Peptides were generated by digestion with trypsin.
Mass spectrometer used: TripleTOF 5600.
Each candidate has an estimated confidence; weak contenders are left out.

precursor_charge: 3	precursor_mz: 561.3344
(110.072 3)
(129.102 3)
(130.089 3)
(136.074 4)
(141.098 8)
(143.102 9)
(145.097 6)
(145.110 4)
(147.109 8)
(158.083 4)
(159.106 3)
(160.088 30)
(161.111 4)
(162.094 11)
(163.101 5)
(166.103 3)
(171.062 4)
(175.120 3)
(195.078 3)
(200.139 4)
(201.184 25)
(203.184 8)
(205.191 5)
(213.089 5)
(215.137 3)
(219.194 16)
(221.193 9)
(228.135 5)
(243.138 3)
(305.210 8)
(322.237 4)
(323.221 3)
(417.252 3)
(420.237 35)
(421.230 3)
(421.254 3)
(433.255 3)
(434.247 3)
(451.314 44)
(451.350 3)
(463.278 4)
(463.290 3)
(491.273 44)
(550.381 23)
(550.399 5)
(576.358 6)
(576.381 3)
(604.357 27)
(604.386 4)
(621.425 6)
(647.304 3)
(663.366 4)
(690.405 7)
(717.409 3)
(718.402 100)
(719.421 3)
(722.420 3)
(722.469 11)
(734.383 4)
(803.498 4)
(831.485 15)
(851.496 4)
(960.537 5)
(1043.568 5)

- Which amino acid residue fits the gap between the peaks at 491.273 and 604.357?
  Peak-to-peak difference 113.084; matches leucine or isoleucine (L/I), residue mass 113.084.

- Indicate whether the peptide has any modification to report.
  Yes: an iTRAQ 8-plex tag on the N-terminus and an iTRAQ 8-plex tag on K10.

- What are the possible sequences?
  [iTRAQ8plex]-DALNIETAVK[iTRAQ8plex]
Conf.: 99%
Also possible: n/a

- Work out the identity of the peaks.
  718.402 [b(4)], 491.273 [b(2)], 451.314 [y(1)], 420.237 [b(1)], 604.357 [b(3)], 550.381 [y(2)], 831.485 [b(5)], 722.469 [y(4)], 305.210 [tag ion], 690.405 [a(4)], 621.425 [y(3)], 576.358 [a(3)], 228.135 [int LN], 1043.568 [b(7)-H2O], 960.537 [b(6)], 604.386 [y(3)-NH3], 200.139 [int LN-CO], 463.278 [a(2)], 417.252 [y(5)-H2O(2+)]